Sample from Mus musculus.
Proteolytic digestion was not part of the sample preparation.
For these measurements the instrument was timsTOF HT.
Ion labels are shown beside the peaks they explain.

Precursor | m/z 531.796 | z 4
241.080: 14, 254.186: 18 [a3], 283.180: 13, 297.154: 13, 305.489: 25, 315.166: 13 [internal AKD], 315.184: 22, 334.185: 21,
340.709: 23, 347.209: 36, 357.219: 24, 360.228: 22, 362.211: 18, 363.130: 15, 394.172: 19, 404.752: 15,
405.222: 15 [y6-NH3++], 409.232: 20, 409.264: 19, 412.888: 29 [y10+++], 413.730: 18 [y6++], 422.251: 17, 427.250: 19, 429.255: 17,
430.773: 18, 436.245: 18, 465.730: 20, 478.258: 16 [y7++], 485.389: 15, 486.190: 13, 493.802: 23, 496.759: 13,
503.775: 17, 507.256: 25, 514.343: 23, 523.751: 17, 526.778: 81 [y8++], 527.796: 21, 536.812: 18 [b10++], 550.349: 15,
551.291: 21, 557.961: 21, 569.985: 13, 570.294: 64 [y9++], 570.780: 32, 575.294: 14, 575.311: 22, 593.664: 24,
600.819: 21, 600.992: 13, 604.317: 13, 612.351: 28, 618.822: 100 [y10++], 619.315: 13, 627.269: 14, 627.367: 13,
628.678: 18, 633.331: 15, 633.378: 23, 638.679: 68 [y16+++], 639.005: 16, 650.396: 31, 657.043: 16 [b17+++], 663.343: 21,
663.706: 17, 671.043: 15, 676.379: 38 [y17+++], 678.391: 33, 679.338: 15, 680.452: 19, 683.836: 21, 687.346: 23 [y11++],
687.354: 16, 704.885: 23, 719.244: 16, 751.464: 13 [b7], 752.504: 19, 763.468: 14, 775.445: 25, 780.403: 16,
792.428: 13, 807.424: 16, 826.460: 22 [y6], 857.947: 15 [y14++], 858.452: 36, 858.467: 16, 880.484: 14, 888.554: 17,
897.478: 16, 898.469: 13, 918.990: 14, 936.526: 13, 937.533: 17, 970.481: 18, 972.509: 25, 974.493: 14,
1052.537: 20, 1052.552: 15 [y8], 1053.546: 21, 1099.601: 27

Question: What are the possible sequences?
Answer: PLAKDLLHPSPEEEKRKH, near certain, 99%

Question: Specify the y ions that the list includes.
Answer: y6, y7, y8, y9, y10, y11, y14, y16 and y17.

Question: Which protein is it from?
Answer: Small ribosomal subunit protein eS27 (Rps27, Q6ZWU9), residues 2 to 19.

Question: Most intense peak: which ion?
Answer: The peak at m/z 618.822 is y10++: the last 10 residues (PSPEEEKRKH), charge 2+.

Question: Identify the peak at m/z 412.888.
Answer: Identity of m/z 412.888: y10+++ - the last 10 residues (PSPEEEKRKH), charge 3+.